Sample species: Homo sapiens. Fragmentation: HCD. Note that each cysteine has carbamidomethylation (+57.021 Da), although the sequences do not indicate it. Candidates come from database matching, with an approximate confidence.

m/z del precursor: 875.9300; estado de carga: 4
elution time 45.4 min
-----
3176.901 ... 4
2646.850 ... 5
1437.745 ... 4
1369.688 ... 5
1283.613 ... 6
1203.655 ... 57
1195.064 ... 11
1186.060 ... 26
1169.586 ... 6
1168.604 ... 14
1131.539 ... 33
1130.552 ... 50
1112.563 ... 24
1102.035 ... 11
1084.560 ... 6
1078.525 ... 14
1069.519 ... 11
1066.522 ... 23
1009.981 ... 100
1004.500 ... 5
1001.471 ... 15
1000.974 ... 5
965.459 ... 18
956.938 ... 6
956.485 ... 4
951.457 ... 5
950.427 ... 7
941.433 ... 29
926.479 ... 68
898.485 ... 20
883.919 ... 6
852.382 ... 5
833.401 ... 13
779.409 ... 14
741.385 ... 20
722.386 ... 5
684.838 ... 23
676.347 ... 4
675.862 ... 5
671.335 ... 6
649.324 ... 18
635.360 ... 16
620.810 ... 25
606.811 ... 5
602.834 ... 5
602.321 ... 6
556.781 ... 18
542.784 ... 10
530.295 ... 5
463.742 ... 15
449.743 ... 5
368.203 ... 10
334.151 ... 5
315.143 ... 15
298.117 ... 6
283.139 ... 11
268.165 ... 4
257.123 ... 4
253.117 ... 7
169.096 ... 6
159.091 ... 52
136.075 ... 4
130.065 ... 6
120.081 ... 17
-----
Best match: GPGRPAVSGFWQGALPGQAGTSHDVKPFSQQTYA as its M+1 isotope (high, 90%)
PTMs: none
Elemental formula: C157H231N45O47
Theoretical neutral mass: 3498.7069 Da
Cleavages seen: 16 of 33
Protein: Transcriptional enhancer factor TEF-3 (TEAD4, Q15561)
Position in protein: 153-186
Neutral mass: 3499.691 Da (M+1 peak)
Order not shown by the fragments: G1-R4, P5-V7, P16-A19, G20-H23, P27-T32, Y33-A34
Interpreted peaks: y2 (253.117), y8 (941.433), y9 (1069.519), y10 (1168.604), y11 (1283.613), y15++ (833.401), y19++ (1009.981), y20++ (1066.522), y21++ (1102.035), y22++ (1130.552), b4 (368.203), b7 (635.360), b8 (722.386), b9 (779.409), b10 (926.479), b10++ (463.742), b11 (1112.563), b11++ (556.781), b12++ (620.810), b13++ (649.324), b14++ (684.838), b15++ (741.385), y19-H2O++ (1000.974), y19-NH3++ (1001.471), y23-NH3++ (1186.060), a10 (898.485), a11 (1084.560), int(PA) (169.096), int(QQ) (257.123), int(PAV) (268.165), int(PGQ) (283.139), int(WQ) (315.143), int(FW) (334.151), immonium F (120.081), immonium Y (136.075), immonium W (159.091)